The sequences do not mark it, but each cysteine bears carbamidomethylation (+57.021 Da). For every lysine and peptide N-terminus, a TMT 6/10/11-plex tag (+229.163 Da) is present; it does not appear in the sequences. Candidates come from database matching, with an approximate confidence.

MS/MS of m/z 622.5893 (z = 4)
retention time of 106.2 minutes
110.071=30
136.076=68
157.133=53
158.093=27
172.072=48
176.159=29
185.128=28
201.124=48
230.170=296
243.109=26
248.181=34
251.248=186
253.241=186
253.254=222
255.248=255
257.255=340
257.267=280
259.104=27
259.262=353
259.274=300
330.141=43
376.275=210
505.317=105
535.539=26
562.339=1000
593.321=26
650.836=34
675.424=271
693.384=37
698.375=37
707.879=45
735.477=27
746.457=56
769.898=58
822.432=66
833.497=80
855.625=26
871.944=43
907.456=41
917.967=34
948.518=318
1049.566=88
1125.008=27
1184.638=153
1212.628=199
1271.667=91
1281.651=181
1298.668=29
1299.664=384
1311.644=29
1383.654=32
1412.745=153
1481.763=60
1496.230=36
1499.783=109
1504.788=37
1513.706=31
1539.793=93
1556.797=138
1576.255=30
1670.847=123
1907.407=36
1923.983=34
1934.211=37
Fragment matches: 376.275 -> y1 +K, 505.317 -> y2 +E, 562.339 -> y3 +G, 675.424 -> y4 +I, 746.457 -> y5 +A, 833.497 -> b3 +MKD, 948.518 -> b4 +D, 1049.566 -> b5 +T, 1212.628 -> b6 +Y, 1299.664 -> b7 +S, 1412.745 -> b8 +L, 1499.783 -> b9 +S, 1556.797 -> b10 +G, 1670.847 -> b11 +N, 1281.651 -> b7-18, 1481.763 -> b9-18, 769.898 -> b10-18^2, 1184.638 -> a6, 1271.667 -> a7, 157.133 -> internal AI-28, 172.072 -> internal GN, 185.128 -> internal AI, 201.124 -> internal SL, 243.109 -> internal GNA, 259.104 -> internal SGN, 330.141 -> internal SGNA, 136.076 -> Y immonium, 230.170 -> tag ion
Call: MKDDTYSLSGNAAIGEK
How sure: very strong, 99%
Chemical formula: C99[13C]12H182N23[15N]3O35S
Precursor error: -0.6 ppm
Cleavages seen: 14 of 16
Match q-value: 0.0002
Protein match: Uncharacterized protein (MGAL_10B092382B, A0A8B6HP92)

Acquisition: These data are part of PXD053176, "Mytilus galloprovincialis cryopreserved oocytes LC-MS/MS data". Organism(s): Mytilus galloprovincialis. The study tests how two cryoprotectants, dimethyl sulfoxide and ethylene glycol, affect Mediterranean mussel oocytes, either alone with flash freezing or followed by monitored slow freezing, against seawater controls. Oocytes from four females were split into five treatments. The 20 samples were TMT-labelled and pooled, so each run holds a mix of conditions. Recorded for this sample: material: oocytes; multiplexed conditions: seawater control, DMSO 1.5 M, ethylene glycol 1.5 M, each cryoprotectant with flash freezing or monitored slow freezing; fraction: 5. Proteins were digested with trypsin. Instrument | LTQ Orbitrap Elite.